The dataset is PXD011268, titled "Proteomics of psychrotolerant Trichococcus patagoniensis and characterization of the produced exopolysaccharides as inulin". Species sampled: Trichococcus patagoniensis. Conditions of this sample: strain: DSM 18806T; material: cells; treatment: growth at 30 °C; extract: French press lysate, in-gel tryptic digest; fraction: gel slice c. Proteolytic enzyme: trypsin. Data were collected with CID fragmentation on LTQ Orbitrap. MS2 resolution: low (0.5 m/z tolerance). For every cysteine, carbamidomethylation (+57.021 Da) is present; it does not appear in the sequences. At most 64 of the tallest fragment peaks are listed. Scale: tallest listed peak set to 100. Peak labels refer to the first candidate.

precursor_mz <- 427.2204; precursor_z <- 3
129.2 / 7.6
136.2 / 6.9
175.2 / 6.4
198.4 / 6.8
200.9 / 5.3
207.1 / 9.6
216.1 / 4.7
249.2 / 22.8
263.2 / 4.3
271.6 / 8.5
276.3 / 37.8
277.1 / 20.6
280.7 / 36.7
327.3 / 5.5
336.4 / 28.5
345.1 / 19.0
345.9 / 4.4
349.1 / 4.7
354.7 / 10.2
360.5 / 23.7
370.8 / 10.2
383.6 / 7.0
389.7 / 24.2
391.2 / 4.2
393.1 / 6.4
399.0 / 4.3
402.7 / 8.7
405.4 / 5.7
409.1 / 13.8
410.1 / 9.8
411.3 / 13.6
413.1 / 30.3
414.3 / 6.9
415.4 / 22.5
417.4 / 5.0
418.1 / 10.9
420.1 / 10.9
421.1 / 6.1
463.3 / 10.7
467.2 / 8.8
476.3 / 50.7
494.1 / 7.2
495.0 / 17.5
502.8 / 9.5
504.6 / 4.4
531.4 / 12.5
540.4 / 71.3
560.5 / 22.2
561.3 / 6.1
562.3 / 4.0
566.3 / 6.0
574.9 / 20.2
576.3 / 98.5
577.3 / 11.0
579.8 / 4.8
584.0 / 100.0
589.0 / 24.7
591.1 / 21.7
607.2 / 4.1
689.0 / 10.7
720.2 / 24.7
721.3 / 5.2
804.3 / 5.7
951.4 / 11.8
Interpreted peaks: y(1) +R at 175.2, y(2) +T at 276.3, y(3) +H at 413.1, y(3)^2+ at 207.1, y(4)^2+ +F at 280.7, y(5)^2+ +E at 345.1, y(6) +D at 804.3, y(6)^2+ at 402.7, y(7) +F at 951.4, y(8)^2+ +K at 540.4, y(9)^2+ +S at 584.0, y(9)^3+ at 389.7, b(2) +LS at 200.9, b(5) +KFD at 591.1, b(6) +E at 720.2, b(8)^2+ +FH at 502.8, y(7)-H2O^2+ at 467.2, y(8)-H2O^2+ at 531.4, y(9)-H2O^2+ at 574.9, b(6)^2+ or y(8)^3+ at 360.5, b(4) or y(7)^2+ at 476.3, b(6) isotope at 721.3
Candidate: LSKFDEFHTR
Assignment confidence: secure, 99%
Modifications: none
Elemental formula: C58H86N16O17
Calculated mass: 1278.6357 Da
Error: +2.9 ppm
Bonds covered: 9 of 9
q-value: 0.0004
Protein: ATP-dependent 6-phosphofructokinase (pfkA, A0A2T5ILH8)
Location: 234-243
Organism: Trichococcus patagoniensis
Precursor neutral mass: 1278.639 Da
Order not shown by the fragments: none